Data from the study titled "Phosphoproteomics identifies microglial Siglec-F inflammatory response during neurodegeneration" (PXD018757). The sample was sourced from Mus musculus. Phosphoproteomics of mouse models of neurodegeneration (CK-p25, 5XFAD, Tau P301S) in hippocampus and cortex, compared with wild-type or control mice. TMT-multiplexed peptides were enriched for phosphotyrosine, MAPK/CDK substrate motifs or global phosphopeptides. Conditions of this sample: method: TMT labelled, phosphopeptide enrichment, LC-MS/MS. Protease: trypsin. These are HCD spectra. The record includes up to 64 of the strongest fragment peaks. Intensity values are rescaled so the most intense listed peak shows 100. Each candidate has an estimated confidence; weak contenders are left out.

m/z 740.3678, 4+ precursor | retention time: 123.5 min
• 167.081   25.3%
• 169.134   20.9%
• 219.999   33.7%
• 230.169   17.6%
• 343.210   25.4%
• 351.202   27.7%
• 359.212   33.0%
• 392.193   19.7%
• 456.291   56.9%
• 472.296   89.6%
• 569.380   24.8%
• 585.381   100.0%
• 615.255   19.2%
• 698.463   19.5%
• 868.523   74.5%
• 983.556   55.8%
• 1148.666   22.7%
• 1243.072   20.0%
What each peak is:
y3 +APR: 343.210
y4 +I: 456.291
y5 +L: 569.380
y8 +PTT: 868.523
b1 +[+229.1629]-E: 359.212
b2 +L: 472.296
b3 +I: 585.381
b4 +L: 698.463
y11-NH3: 1148.666
b7-H3PO4: 983.556
intact tag: 230.169
Suggested sequence: [+229.1629]-ELILS[+79.9663]SEPS[+79.9663]PAVT[+79.9663]PVTPTTLIAPR (very weak); else [+229.1629]-ELILSS[+79.9663]EPS[+79.9663]PAVT[+79.9663]PVTPTTLIAPR (very weak); else [+229.1629]-ELILS[+79.9663]SEPS[+79.9663]PAVTPVT[+79.9663]PTTLIAPR (very weak); else [+229.1629]-ELILSS[+79.9663]EPS[+79.9663]PAVTPVT[+79.9663]PTTLIAPR (very weak)